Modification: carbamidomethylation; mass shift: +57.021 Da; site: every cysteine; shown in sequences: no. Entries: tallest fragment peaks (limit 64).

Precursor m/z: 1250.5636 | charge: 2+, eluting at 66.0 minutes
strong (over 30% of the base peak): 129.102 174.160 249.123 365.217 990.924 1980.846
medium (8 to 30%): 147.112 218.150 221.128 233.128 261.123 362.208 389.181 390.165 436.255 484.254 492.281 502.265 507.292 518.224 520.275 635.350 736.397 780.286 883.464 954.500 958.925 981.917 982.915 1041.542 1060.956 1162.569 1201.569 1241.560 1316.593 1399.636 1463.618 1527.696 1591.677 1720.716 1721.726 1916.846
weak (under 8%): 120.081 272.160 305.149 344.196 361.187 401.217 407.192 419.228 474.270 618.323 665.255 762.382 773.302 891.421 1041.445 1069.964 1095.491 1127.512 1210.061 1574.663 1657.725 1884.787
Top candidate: TFIGTPYEQM[Oxidation]DCSAFTQAAFAK
Estimated probability: 0.99
PTMs: oxidation on M10
Elemental formula: C111H162N26O36S2
Bond coverage: 19 of 21
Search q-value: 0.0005
Peaks accounted for:
* 120.081 = F immonium
* 129.102 = y1-H2O
* 147.112 = y1
* 218.150 = y2
* 221.128 = a2
* 233.128 = internal PY-CO
* 249.123 = b2
* 261.123 = internal PY
* 272.160 = internal IGT
* 344.196 = b3-H2O
* 361.187 = internal AAFA
* 362.208 = b3
* 365.217 = y3
* 390.165 = internal PYE
* 401.217 = b4-H2O
* 407.192 = internal SAFT
* 419.228 = b4
* 436.255 = y4
* 492.281 = a5
* 502.265 = b5-H2O
* 507.292 = y5
* 518.224 = internal PYEQ
* 520.275 = b5
* 618.323 = y6-NH3
* 635.350 = y6
* 665.255 = internal PYEQM[Oxidation]
* 736.397 = y7
* 762.382 = b7-H2O
* 780.286 = internal PYEQM[Oxidation]D
* 883.464 = y8
* 891.421 = b8-H2O
* 954.500 = y9
* 958.925 = y17-CH4SO(2+)
* 981.917 = y17-H2O(2+)
* 990.924 = y17(2+)
* 1041.445 = y18(2+)
* 1041.542 = y10
* 1060.956 = y19-H2O(2+)
* 1069.964 = y19(2+)
* 1201.569 = y11
* 1241.560 = p-H2O(2+)
* 1316.593 = y12
* 1399.636 = y13-CH4SO
* 1463.618 = y13
* 1527.696 = y14-CH4SO
* 1574.663 = y14-NH3
* 1591.677 = y14
* 1720.716 = y15
* 1721.726 = y15 M+1
* 1916.846 = y17-CH4SO
* 1980.846 = y17

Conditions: Proteins carried in extracellular vesicles of the probiotic Lactiplantibacillus plantarum PCM 2675 were identified by shotgun proteomics. Vesicles were isolated from cells grown on MRS agar, and two biological replicates were analysed; there is no comparison group in this dataset. The enzyme used for digestion was trypsin. MS used: Q Exactive HF.